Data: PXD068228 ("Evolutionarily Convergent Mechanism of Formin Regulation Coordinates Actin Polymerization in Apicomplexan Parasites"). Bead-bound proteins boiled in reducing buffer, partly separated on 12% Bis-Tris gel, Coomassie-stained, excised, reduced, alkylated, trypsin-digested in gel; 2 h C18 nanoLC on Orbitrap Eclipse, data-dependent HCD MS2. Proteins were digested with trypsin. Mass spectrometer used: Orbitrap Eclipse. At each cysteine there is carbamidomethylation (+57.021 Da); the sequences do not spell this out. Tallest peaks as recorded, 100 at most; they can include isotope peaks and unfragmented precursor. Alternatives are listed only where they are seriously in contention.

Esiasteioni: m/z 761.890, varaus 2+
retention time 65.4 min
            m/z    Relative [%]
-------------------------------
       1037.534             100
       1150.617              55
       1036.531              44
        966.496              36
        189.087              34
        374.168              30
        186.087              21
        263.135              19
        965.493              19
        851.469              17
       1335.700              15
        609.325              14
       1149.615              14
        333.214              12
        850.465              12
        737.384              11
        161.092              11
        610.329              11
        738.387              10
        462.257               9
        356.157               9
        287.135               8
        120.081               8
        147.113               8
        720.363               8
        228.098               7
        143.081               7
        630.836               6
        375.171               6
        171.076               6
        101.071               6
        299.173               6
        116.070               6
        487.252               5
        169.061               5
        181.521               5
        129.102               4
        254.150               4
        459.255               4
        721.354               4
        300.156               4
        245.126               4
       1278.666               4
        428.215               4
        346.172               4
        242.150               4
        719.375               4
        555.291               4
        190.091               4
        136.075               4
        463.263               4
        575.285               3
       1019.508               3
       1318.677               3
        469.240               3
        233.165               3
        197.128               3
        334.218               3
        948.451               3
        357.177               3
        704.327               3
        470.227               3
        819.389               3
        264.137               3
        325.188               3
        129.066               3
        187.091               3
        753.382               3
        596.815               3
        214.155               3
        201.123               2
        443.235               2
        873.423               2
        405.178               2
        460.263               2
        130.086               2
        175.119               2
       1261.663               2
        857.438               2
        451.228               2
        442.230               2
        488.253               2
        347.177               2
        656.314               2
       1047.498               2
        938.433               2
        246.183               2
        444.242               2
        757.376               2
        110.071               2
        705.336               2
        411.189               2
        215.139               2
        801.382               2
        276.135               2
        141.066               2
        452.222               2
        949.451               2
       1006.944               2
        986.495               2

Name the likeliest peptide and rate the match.
* STGQIADIQFESVK, 0.99

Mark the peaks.
101.071 Q immonium, 120.081 F immonium, 129.102 y1-H2O, 130.086 y1-NH3, 147.113 y1, 161.092 a2, 171.076 b2-H2O, 189.087 b2, 190.091 b2 M+1, 228.098 b3-H2O, 246.183 y2, 287.135 internal TGQ, 299.173 internal GQI, 300.156 internal IAD, 333.214 y3, 334.218 y3 M+1, 346.172 a4, 356.157 b4-H2O, 357.177 internal DIQ, 374.168 b4, 375.171 b4 M+1, 405.178 internal QFE, 428.215 internal QIAD, 444.242 y4-H2O, 459.255 a5, 460.263 a5 M+1, 462.257 y4, 463.263 y4 M+1, 469.240 b5-H2O, 470.227 b5-NH3, 487.252 b5, 488.253 b5 M+1, 609.325 y5, 610.329 y5 M+1, 719.375 y6-H2O, 720.363 y6-NH3, 737.384 y6, 738.387 y6 M+1, 753.382 p-NH3^2+, 850.465 y7, 965.493 y8, 1019.508 y9-NH3, 1036.531 y9, 1149.615 y10

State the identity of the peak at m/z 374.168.
The peak at m/z 374.168 belongs to b4, i.e. the first 4 residues (STGQ), charge 1+.